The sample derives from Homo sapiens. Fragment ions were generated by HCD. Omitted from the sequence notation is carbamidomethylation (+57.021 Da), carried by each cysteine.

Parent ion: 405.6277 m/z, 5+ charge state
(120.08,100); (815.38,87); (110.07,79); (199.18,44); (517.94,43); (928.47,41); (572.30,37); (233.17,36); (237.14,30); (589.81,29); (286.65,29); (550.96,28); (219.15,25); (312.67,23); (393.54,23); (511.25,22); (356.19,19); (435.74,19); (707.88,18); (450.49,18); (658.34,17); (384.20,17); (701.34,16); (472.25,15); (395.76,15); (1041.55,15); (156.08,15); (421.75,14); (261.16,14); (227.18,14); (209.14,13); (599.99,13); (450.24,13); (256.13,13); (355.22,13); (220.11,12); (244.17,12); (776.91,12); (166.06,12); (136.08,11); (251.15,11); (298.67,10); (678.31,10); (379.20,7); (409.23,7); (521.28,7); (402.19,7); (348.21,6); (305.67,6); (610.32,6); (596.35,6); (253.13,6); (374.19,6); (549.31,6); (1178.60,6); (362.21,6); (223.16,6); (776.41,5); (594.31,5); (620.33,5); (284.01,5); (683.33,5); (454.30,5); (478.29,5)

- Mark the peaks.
  y(1)+ (156.08) | y(2)+ (253.13) | y(3)+ (409.23) | y(4)+ (572.30) | y(4)++ (286.65) | y(5)+ (701.34) | y(6)+ (815.38) | y(7)+ (928.47) | y(8)+ (1041.55) | y(8)++ (521.28) | y(9)+ (1178.60) | y(9)++ (589.81) | y(9)+++ (393.54) | y(10)++ (658.34) | y(11)++ (707.88) | y(11)+++ (472.25) | y(12)++ (776.41) | y(12)+++ (517.94) | y(13)+++ (550.96) | y(14)+++ (599.99) | b(2)+ (227.18) | y(5)-H2O+ (683.33) | a(2)+ (199.18) | int(VH-CO) (209.14) | int(HL-CO) (223.16) | int(LF-CO) (233.17) | int(VH) (237.14) | int(HL) (251.15) | int(LF) (261.16) | int(HVH) (374.19) | int(FVH) (384.20) | int(HVHH) (511.25) | immonium H (110.07) | immonium F (120.08) | immonium Y (136.08)

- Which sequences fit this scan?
  LLFVHVHHLINEYRPH
Reliability: almost certain, 99%

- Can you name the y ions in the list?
  y1, y2, y3, y4, y5, y6, y7, y8, y9, y10, y11, y12, y13 and y14.